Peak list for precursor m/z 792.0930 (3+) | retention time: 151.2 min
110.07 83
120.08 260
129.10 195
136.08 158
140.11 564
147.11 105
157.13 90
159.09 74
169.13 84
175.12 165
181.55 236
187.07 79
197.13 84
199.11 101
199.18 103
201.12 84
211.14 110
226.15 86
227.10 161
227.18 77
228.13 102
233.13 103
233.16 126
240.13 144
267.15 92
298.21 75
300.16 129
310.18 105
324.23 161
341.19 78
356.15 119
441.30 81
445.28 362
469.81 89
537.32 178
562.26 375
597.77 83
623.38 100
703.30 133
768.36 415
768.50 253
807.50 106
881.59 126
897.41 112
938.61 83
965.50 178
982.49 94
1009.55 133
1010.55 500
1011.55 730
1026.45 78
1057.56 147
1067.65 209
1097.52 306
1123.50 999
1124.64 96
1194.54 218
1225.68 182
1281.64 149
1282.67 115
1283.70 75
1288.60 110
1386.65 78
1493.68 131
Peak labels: y1 +K (147.11) | y3 +HG (341.19) | y7 (768.36) | y8 +E (897.41) | y9 +E (1026.45) | y10 +P (1123.50) | y10++ (562.26) | y11 +A (1194.54) | y11++ (597.77) | y14 +GEL (1493.68) | y18++ (965.50) | y19++ +K[+56.0262] (1057.56) | b3 +FLK[+56.0262] (445.28) | b6 +PLL (768.50) | b7 +I (881.59) | b7++ (441.30) | b8 +G (938.61) | b8++ (469.81) | b9 +E (1067.65) | y1-H2O (129.10) | a2 (233.16) | GE internal (187.07) | PE-CO internal (199.11) | LL-CO internal (199.18) | PL internal (211.14) | PE internal (227.10) | LL internal (227.18) | LK[+56.0262] internal (298.21) | IGE internal (300.16) | PLL internal (324.23) | PEE internal (356.15) | PLLIGE internal (623.38) | imm. H (110.07) | imm. F (120.08)
Leading candidate: FLK[+56.0262]PLLIGELAPEEPSQDHGK (confidence 0.80)
Measured neutral mass: 2373.257 Da

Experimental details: The study covers Escherichia coli and Homo sapiens. Conditions of this sample: strain: A549; material: cells; treatment: no fixation; dose: 1 mM labeling reagent; time: 30 min labeling; medium: Ham's F-12K with 10% FBS. The protease used was trypsin. MS instrument: Orbitrap Eclipse | fragmentation: HCD.